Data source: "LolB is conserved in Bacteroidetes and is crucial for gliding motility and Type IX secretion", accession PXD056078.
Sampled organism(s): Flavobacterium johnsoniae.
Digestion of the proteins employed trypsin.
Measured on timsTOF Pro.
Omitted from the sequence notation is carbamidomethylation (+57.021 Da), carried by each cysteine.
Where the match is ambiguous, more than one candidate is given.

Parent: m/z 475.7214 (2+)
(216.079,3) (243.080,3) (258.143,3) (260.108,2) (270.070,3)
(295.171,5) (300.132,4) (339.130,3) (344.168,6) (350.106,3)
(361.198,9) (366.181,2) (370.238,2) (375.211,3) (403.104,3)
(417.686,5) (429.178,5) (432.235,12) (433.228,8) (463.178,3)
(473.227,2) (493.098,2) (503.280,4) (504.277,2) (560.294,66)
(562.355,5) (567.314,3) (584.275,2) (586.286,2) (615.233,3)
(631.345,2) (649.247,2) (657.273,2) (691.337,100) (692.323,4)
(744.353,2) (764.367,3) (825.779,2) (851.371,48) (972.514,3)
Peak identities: 361.198 = y2; 432.235 = y3; 503.280 = y4; 560.294 = y5; 691.337 = y6; 851.371 = y7; 260.108 = b2; 344.168 = y2-NH3
Best hit: VCMGAAWR
Estimated probability: 99%
Close rivals: n/a
Molecular formula: C40H63N13O10S2
Monoisotopic mass: 949.4262 Da
Precursor error: +2.1 ppm
Explained intensity: 71%
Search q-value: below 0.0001
From protein: Biotin synthase (bioB, A5FLT1)
Residues: 98-105
Organism: Flavobacterium johnsoniae
Measured neutral mass: 949.428 Da
Order not shown by the fragments: W7-R8